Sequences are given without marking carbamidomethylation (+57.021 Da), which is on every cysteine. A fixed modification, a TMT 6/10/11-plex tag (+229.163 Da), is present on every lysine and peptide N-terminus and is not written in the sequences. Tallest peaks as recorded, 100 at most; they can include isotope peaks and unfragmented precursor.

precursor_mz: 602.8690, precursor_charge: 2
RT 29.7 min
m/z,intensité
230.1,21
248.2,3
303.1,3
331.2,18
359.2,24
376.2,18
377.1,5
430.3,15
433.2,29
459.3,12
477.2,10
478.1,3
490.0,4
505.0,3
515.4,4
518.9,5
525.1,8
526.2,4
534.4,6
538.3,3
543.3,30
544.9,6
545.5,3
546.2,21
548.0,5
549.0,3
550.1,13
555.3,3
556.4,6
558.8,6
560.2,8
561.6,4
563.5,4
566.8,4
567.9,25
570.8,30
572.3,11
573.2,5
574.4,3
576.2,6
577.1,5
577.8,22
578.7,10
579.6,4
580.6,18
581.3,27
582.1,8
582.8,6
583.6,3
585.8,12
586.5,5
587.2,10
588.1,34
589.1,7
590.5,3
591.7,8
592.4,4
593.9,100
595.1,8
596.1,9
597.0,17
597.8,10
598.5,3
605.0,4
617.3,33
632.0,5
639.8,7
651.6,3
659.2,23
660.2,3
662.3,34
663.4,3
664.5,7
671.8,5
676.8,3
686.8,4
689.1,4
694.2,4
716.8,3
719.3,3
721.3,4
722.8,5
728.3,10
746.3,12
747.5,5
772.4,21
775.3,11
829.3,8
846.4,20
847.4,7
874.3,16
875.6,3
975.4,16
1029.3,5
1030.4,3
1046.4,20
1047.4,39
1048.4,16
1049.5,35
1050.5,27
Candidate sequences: {"TQEALGK": 0.98}
Calculated monoisotopic mass: 1203.7229 Da
Precursor mass error: +0.5 ppm
Bonds covered: 6 of 6
Source protein: TRAF3-interacting protein 1 (Traf3ip1, Q149C2)
Residues: 9-15
Measured neutral mass: 1203.723 Da
Fragment annotation: a1 at 303.1, b1 at 331.2, y1-17 at 359.2, y1 at 376.2, y1 iso1 at 377.1, y2 at 433.2, b2 at 459.3, y3 at 546.2, a3 at 560.2, b3 at 588.1, b3 iso1 at 589.1, p-18(2+) at 593.9, y4 at 617.3, b4 at 659.2, b4 iso1 at 660.2, y5 at 746.3, b5 at 772.4, b6 at 829.3, y6 at 874.3

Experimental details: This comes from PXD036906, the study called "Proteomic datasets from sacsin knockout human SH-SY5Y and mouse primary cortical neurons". Material from Mus musculus was analysed. For digestion, trypsin was used. Fragmentation mode: CID. The fragment scans are low resolution (about ±0.5 m/z).